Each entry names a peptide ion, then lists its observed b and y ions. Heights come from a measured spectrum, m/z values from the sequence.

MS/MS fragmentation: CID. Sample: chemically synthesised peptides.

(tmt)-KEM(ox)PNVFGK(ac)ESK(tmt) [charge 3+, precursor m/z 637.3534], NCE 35
317.675	2	b3(2+)
376.276	58	y1
381.732	9	y4(2+)
410.242	9	y5(2+)
423.223	4	b5(2+)
463.308	79	y2
472.757	79	b6(2+)
483.777	41	y6(2+)
487.308	8	b2
533.311	8	y7(2+)
546.292	100	b7(2+)
574.802	20	b8(2+)
590.332	6	y8(2+)
592.350	68	y3
659.855	70	b9(2+)
712.376	3	y10(2+)
724.376	80	b10(2+)
731.396	1	b4
762.456	13	y4
767.892	87	b11(2+)
776.898	3	y11(2+)
819.477	55	y5
845.439	8	b5
944.507	18	b6
966.546	38	y6
1065.614	3	y7
1091.576	9	b7
1148.597	4	b8

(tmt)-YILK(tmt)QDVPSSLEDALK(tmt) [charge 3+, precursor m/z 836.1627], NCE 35
376.276	10	y1
393.234	3	b1
488.833	3	b4(2+)
489.360	5	y2
506.318	3	b2
552.863	4	b5(2+)
560.397	13	y3
594.837	2	y9(2+)
610.376	100	b6(2+)
619.402	2	b3
659.910	27	b7(2+)
675.424	5	y4
701.885	2	y11(2+)
708.437	3	b8(2+)
751.953	4	b9(2+)
795.469	9	b10(2+)
804.466	15	y5
852.011	2	b11(2+)
916.532	6	b12(2+)
917.551	4	y6
944.543	4	y13(2+)
974.046	13	b13(2+)
976.660	1	b4
1001.085	3	y14(2+)
1004.583	3	y7
1009.564	6	b14(2+)
1057.627	5	y15(2+)
1066.106	6	b15(2+)
1091.615	2	y8
1104.718	1	b5
1188.667	18	y9
1219.745	4	b6
1287.736	15	y10
1318.813	5	b7

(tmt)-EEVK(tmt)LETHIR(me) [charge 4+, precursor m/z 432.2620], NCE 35
189.135	7	y1
220.142	15	y3(2+)
261.489	4	y6(3+)
270.666	44	y4(2+)
302.219	24	y2
335.188	3	y5(2+)
359.213	1	b1
380.575	2	y7(3+)
391.730	3	y6(2+)
413.598	6	y8(3+)
439.278	12	y3
472.794	100	b4(2+)
475.610	6	b8(3+)
488.255	15	b2
513.305	2	b9(3+)
529.337	51	b5(2+)
540.325	30	y4
570.359	19	y7(2+)
587.324	2	b3
593.858	89	b6(2+)
619.893	1	y8(2+)
644.382	16	b7(2+)
669.368	11	y5
782.452	2	y6

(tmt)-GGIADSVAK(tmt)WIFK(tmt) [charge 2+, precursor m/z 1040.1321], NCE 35
344.213	7	b2
376.276	23	y1
457.297	12	b3
523.344	32	y2
528.334	10	b4
625.905	4	y6(2+)
629.382	12	b9(2+)
636.428	18	y3
643.361	86	b5
675.439	4	y7(2+)
718.955	100	y8(2+)
722.422	19	b10(2+)
730.393	14	b6
776.469	9	y9(2+)
778.964	16	b11(2+)
811.987	13	y10(2+)
822.508	37	y4
829.462	18	b7
852.498	24	b12(2+)
868.529	5	y11(2+)
897.040	16	y12(2+)
900.499	17	b8
1179.765	18	y5
1250.802	27	y6
1257.757	27	b9
1349.871	8	y7
1436.903	70	y8
1443.836	17	b10
1551.930	9	y9
1556.920	24	b11
1622.967	8	y10
1703.989	14	b12
1793.073	2	y12

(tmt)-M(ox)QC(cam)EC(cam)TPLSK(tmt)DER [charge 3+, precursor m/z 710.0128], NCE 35
304.162	47	y2
665.295	7	b3
667.850	20	y9(2+)
794.337	7	b4
912.938	100	b11(2+)
954.368	13	b5
977.460	13	b12(2+)